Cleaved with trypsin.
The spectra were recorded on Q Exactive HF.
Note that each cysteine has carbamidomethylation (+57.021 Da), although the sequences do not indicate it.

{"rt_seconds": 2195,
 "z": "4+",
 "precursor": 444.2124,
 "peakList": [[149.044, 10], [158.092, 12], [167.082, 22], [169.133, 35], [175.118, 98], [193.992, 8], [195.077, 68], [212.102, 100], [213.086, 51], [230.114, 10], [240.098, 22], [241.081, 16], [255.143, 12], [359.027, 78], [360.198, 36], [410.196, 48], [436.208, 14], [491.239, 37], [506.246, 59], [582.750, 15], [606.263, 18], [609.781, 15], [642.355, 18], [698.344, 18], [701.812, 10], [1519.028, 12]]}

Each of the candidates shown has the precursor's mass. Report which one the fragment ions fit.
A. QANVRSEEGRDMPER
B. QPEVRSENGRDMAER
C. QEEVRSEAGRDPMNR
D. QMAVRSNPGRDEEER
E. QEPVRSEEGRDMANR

E, namely QEPVRSEEGRDMANR. Looking at matched b and y ions, we get 1 for A, 3 for B, 2 for C, 1 for D and 7 for E.

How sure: very strong, 99%
Fragment ions:
- 175.118: y1
- 506.246: y13+++
- 410.196: y7++
- 491.239: y4
- 360.198: y3
- 240.098: b2-H2O
- 698.344: int. PVRSEE
- 606.263: y5
- 241.081: b2-NH3
- 582.750: y10++
- 158.092: y1-NH3
- 230.114: a2